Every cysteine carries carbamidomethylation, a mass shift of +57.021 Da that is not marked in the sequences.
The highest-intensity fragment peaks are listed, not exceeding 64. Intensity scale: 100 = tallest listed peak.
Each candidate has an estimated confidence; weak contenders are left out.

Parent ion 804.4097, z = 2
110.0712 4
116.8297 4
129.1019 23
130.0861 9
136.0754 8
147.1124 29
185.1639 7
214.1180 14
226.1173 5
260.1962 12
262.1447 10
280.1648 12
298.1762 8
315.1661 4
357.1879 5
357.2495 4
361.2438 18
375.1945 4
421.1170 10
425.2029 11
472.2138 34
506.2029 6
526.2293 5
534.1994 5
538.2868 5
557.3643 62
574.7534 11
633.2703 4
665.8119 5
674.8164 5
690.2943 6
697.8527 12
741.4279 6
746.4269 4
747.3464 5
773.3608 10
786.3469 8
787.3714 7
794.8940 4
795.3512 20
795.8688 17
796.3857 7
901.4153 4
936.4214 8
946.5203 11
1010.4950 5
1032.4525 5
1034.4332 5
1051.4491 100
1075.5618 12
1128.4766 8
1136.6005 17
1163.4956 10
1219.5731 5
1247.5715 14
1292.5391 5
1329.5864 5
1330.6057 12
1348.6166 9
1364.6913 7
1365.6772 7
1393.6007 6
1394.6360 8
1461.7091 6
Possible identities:
- RAEN(deam)GMIYDPVTIK (confidence 0.99)
Modified residues: deamidation on N4
Molecular formula: C70H114N18O23S
Calculated mass: 1606.8025 Da
Explained intensity: 59%
Backbone bonds with an ion: 9 of 13
Residues whose order the peaks leave open: R1-E3, G5-I7
Peak annotations: {"y1": 147.1124, "y2": 260.1962, "y3": 361.2438, "y5": 557.3643, "y10": 1136.6005, "b3": 357.1879, "b4": 472.2138, "b7": 773.3608, "b8": 936.4214, "b9": 1051.4491, "b9^2": 526.2293, "b10^2": 574.7534, "b11": 1247.5715, "b12": 1348.6166, "b12^2": 674.8164, "b13": 1461.7091, "y1-H2O": 129.1019, "y1-NH3": 130.0861, "b12-H2O": 1330.6057, "b12-H2O^2": 665.8119, "a11": 1219.5731, "PVT-H2O internal": 280.1648, "PVT internal": 298.1762, "imm. Y": 136.0754}

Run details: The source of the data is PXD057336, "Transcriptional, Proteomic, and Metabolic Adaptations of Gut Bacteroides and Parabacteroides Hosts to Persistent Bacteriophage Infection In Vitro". The digestion used trypsin. Setup: Orbitrap Exploris 480, HCD.